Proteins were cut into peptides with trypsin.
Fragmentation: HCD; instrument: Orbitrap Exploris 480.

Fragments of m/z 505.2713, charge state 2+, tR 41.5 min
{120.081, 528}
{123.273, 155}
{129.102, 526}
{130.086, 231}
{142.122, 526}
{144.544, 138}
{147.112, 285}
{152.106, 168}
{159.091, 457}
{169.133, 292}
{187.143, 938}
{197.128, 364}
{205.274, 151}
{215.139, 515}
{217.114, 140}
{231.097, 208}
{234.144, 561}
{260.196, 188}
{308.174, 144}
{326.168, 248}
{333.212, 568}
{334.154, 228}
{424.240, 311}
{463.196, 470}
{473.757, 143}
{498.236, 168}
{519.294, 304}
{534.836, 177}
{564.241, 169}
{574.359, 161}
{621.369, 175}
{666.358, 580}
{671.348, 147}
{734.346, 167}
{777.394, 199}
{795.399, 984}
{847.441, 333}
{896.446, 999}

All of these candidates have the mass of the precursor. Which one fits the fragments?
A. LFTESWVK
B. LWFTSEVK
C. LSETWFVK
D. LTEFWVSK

D = LTEFWVSK.

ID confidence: almost certain, 99%
Peak assignments: {"120.081": "imm(F)", "129.102": "y1-H2O", "130.086": "y1-NH3", "147.112": "y1", "159.091": "imm(W)", "187.143": "a2", "197.128": "b2-H2O", "215.139": "b2", "217.114": "y2-NH3", "231.097": "int TE", "234.144": "y2", "326.168": "b3-H2O", "333.212": "y3", "334.154": "int FW", "463.196": "int EFW", "519.294": "y4", "564.241": "int TEFW", "666.358": "y5", "777.394": "y6-H2O", "795.399": "y6", "896.446": "y7"}